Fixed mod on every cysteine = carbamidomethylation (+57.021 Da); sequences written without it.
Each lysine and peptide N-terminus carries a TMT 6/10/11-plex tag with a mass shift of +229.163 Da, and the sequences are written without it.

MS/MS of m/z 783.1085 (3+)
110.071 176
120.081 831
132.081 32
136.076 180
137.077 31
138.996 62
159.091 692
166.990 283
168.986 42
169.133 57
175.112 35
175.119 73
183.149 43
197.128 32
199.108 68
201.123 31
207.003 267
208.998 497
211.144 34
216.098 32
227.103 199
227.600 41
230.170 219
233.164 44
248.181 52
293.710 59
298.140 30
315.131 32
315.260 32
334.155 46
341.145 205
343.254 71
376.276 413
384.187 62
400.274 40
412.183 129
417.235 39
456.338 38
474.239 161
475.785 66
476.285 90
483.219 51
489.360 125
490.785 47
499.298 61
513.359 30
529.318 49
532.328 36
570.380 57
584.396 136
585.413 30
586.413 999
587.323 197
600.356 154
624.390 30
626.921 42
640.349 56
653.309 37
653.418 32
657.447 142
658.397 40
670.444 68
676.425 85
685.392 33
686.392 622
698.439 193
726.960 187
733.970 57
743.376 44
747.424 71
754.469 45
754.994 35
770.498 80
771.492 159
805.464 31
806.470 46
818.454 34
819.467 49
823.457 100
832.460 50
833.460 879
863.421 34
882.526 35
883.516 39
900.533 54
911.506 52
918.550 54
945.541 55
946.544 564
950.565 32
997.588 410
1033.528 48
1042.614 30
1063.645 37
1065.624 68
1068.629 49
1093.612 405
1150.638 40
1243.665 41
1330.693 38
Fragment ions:
586.41,y3
833.46,b5
120.08,F immonium
159.09,W immonium
686.39,b4
946.54,b6
376.28,y1
997.59,y7
1093.61,b7
230.17,tag ion
341.15,int PEN
227.10,int PE
587.32,b3
474.24,b2
771.49,y5
657.45,y4
412.18,int APEN
489.36,y2
1065.62,a7
199.11,int PE-CO
499.30,y7²⁺
293.71,y3²⁺
900.53,y6
918.55,a6
1068.63,y8
490.79,y7-NH3²⁺
334.16,int FW
754.47,y5-NH3
183.15,int PL-CO
658.40,a4
883.52,y6-NH3
882.53,y6-H2O
211.14,int PL
315.13,int ENA
805.46,a5
298.14,int APE
Matches:
* EDLVFIFWAPENAPLK 99%
Calculated monoisotopic mass: 2346.3030 Da
Precursor mass error: +0.3 ppm
Matched intensity: 64%
Bonds covered: 14 of 15
Measured neutral mass: 2346.304 Da
Residues the ladder does not order: E1-D2

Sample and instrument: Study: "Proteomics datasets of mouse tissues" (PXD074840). The analysed material came from Mus musculus. Sample conditions: strain: C57BL/6N; sex: male and female mixed in TMT set. Cleaved with trypsin. Peptides were fragmented with HCD and the spectra were recorded on Orbitrap Exploris 240.